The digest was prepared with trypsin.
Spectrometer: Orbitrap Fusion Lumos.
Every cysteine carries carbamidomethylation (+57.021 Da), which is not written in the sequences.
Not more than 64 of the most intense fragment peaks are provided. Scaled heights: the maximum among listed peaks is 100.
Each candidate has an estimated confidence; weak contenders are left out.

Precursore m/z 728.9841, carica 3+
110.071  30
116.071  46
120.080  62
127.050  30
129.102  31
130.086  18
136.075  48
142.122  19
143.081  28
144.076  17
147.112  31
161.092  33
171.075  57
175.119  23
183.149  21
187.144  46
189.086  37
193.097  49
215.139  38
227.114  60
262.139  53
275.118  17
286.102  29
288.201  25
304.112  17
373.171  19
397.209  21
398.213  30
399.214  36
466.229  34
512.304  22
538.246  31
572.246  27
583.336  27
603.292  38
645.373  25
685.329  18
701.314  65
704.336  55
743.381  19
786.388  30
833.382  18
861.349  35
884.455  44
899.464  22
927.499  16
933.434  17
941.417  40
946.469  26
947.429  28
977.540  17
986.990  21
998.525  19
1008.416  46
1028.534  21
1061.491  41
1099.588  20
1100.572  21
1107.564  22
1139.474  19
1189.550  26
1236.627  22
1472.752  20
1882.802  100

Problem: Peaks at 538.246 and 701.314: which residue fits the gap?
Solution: The residue mass of tyrosine (Y) is 163.063, which matches the gap of 163.068.

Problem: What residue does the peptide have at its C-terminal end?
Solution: Lysine (K)

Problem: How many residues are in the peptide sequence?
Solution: Residue count: 17.

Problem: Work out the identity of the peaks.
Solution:
147.112 y1
262.139 y2
538.246 y4
701.314 y5
861.349 y6
1008.416 y7
1139.474 y8
941.417 y14(2+)
189.086 b2
304.112 b3
947.429 b8
129.102 y1-H2O
130.086 y1-NH3
373.171 y3-H2O
171.075 b2-H2O
286.102 b3-H2O
161.092 a2
743.381 int PDRFQV
120.080 imm F
136.075 imm Y

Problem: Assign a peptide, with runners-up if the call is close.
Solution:
1. STDPDRFQVMFCYFEDK: secure